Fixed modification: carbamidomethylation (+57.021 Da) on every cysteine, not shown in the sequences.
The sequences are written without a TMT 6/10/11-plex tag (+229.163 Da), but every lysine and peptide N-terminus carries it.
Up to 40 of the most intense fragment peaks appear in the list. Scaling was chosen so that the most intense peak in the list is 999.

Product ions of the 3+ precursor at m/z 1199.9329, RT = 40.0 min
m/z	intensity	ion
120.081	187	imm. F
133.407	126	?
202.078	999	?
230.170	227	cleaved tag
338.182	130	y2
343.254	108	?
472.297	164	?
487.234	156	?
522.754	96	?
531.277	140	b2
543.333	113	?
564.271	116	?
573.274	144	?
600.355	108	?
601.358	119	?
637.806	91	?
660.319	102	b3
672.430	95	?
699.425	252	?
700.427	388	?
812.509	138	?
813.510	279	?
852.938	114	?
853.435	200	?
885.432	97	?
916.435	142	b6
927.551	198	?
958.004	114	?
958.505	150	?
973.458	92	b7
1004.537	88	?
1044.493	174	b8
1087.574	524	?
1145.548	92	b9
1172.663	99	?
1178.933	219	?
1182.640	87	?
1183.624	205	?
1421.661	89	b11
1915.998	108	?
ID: WDEAGQGATFEVVPIPEDM[+15.9949]KDEVLEYR [fairly high]
PTMs: oxidation on M19
Molecular formula: C155[13C]8H247N35[15N]2O52S
Error: +0.5 ppm
Intensity explained: 19%
Bond coverage: 8 of 26
Source protein: Elongation factor G (fusA, A0A1Z3W7D5)
Precursor neutral mass: 3596.777 Da
Peptide ends: one end was not made by the enzyme
Order not shown by the fragments: W1-D2, A4-Q6, F10-E11, V12-E25, Y26-R27

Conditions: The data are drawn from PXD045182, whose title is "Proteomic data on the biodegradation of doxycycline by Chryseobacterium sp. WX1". The sample under study is from Chryseobacterium sp. P567. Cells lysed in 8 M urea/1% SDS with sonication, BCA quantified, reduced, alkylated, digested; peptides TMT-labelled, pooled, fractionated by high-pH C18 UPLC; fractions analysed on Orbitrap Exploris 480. Experimental condition: strain: WX1; material: cells; time: 24 h; medium: doxycycline degradation medium. Cleaved with trypsin. Recorded with HCD fragmentation (instrument: Orbitrap Exploris 480).